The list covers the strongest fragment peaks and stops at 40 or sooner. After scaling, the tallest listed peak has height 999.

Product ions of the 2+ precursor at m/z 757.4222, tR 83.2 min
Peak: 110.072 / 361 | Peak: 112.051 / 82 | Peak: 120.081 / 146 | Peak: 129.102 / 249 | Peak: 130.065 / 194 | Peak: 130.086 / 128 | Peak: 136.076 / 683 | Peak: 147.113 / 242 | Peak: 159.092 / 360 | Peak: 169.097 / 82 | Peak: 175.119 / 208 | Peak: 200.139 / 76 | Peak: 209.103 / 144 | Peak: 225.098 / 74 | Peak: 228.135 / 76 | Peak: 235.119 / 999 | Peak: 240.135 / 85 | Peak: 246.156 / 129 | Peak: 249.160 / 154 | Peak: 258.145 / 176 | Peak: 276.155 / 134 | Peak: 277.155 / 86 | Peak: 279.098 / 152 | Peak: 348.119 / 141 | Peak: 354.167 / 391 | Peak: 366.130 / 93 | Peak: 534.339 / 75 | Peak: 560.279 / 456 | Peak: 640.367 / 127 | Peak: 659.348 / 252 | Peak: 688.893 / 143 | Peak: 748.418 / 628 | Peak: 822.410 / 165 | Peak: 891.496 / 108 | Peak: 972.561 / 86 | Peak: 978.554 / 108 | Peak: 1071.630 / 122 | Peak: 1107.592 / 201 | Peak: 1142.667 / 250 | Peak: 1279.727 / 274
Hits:
  HPHAVLLLDEIEK: firm, 99%
Modifications: none
Molecular formula: C69H112N18O20
Calculated mass: 1512.8300 Da
Matched intensity: 55%
Bonds covered: 7 of 12
Residues whose order the peaks leave open: L6-I11
What each peak is: y1 at 147.113 | y2 at 276.155 | y8 at 972.561 | y9 at 1071.630 | y10 at 1142.667 | y11 at 1279.727 | y11^2 at 640.367 | y12^2 at 688.893 | b2 at 235.119 | y1-H2O at 129.102 | y1-NH3 at 130.086 | y2-H2O at 258.145 | b3-H2O at 354.167 | b9-H2O at 978.554 | b10-H2O at 1107.592 | parent-H2O^2 at 748.418 | int. HA at 209.103 | immonium H at 110.072

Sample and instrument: Digested with trypsin. MS instrument: Q Exactive HF | fragmentation: HCD.